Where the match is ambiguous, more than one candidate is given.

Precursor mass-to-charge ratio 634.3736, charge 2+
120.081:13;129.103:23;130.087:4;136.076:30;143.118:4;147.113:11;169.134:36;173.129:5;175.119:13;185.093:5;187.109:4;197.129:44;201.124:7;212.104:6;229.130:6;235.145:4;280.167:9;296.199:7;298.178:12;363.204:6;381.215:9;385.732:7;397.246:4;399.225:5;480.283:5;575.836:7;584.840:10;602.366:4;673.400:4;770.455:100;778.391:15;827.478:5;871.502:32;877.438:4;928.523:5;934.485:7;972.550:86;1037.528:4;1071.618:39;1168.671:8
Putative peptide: VPVTTPALTVNR
Posterior probability: 99%
Mods: none; Intensity explained: 73%; Cleavages seen: 8 of 11; Specificity: one end was not made by the enzyme; Stretches of unproven order: L8-N11
Matched peaks:
- 169.134: a2
- 173.129: internal VT-CO
- 175.119: y1
- 197.129: b2
- 201.124: internal VT
- 280.167: internal PVT-H2O
- 296.199: b3
- 298.178: internal PVT
- 385.732: y7^2
- 397.246: b4
- 399.225: internal PVTT
- 480.283: b5-H2O
- 575.836: y11-H2O^2
- 584.840: y11^2
- 602.366: y5
- 673.400: y6
- 770.455: y7
- 871.502: y8
- 972.550: y9
- 1071.618: y10
- 1168.671: y11

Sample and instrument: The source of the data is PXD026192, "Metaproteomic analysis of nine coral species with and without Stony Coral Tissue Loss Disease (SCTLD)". Conditions of this sample: organism: Pseudodiploria clivosa; material: coral nubbin (tissue with skeleton). Proteins were digested with trypsin. Source instrument: Orbitrap Fusion Lumos.